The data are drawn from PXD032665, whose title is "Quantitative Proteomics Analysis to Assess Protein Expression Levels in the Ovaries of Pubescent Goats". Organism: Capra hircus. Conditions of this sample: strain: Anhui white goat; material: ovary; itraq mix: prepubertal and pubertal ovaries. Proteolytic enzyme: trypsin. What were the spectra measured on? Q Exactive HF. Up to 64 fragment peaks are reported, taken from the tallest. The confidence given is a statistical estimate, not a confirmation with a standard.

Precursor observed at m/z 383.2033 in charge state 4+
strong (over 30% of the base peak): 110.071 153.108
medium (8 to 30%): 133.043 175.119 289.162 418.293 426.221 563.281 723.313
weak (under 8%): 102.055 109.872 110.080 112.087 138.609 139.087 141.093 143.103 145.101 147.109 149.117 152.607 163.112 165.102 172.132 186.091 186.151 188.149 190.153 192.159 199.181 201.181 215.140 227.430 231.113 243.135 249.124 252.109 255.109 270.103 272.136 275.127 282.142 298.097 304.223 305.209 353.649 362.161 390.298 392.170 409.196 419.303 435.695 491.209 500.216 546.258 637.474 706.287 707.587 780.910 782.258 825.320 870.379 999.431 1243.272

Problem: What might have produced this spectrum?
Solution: [+304.2054]-LIEFC[+57.0215]HHNR
How sure: 99%
Next best: -

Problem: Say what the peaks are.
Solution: 102.055 is imm. E | 110.071 is imm. H | 112.087 is imm. R-NH3 | 133.043 is imm. C(cam) | 175.119 is y1 | 215.140 is int(IE-CO) | 243.135 is int(IE) | 252.109 is int(HN) | 270.103 is int(C[+57.0215]H-CO) | 272.136 is y2-NH3 | 275.127 is int(HH) | 282.142 is y4^2 | 289.162 is y2 | 298.097 is int(C[+57.0215]H) | 353.649 is y5-NH3^2 | 362.161 is y5^2 | 390.298 is a1 | 409.196 is y3-NH3 | 418.293 is b1 | 426.221 is y3 | 435.695 is y6^2 | 491.209 is y7-H2O^2 | 500.216 is y7^2 | 546.258 is y4-NH3 | 563.281 is y4 | 706.287 is y5-NH3 | 723.313 is y5 | 870.379 is y6 | 999.431 is y7

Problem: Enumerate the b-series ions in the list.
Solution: b1.

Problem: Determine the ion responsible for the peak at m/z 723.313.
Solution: mz=723.313; ion=y5; description=the last 5 residues (CHHNR), charge 1+

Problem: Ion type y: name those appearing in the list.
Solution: y1, y2, y3, y4, y5, y6 and y7.

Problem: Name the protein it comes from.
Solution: p97Bcnt protein (p97bcnt, B6F238), residues 411 to 419.